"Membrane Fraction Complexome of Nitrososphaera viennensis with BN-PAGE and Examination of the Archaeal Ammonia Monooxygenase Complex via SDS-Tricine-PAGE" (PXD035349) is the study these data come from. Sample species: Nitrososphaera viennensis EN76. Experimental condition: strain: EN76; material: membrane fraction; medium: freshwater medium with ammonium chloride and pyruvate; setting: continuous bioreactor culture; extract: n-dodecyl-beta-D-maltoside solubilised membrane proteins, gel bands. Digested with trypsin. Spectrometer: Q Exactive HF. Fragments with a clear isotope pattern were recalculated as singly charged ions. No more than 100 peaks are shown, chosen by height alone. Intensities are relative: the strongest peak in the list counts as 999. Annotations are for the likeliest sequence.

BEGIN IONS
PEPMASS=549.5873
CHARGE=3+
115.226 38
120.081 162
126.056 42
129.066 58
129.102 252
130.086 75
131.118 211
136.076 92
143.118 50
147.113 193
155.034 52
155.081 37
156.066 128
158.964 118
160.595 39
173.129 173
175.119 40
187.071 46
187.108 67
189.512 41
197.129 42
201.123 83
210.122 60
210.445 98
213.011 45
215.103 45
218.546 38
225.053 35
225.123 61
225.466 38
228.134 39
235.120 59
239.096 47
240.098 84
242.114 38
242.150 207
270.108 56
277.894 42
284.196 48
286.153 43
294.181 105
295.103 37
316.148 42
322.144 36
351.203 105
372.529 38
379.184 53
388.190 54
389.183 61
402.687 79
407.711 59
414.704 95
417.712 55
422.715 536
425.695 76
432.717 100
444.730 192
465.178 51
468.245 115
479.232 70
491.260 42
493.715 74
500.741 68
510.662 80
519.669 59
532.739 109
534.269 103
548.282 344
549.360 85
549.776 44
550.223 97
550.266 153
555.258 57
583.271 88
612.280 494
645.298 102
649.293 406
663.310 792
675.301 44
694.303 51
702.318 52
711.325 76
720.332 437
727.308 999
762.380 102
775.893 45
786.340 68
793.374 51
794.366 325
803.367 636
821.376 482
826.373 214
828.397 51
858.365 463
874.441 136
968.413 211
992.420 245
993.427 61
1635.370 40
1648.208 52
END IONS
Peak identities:
120.081: imm F
129.102: y(1)-H2O
130.086: y(1)-NH3
147.113: y(1)
294.181: y(2)
316.148: b(6)-H2O^2+
351.203: y(3)
491.260: y(5)-CH4SO
534.269: b(5)
548.282: y(6)-CH4SO
555.258: y(5)
612.280: y(6)
649.293: b(6)
663.310: y(7)-CH4SO
702.318: b(7)-H2O
720.332: b(7)
727.308: y(7)
762.380: y(8)-CH4SO
803.367: b(8)-H2O
821.376: b(8)
826.373: y(8)
Ranked matches:
* KGNSFDATVDGGM[+15.9949]GFK (0.99)
PTMs: oxidation on M13 | Formula: C70H107N19O25S | Monoisotopic mass: 1645.7406 Da | Explained intensity: 46% | Bond coverage: 10 of 15 | Source protein: PEFG-CTERM sorting domain-containing protein (NVIE_028320, A0A060HUJ1) | Order not shown by the fragments: K1-F5, G12-M13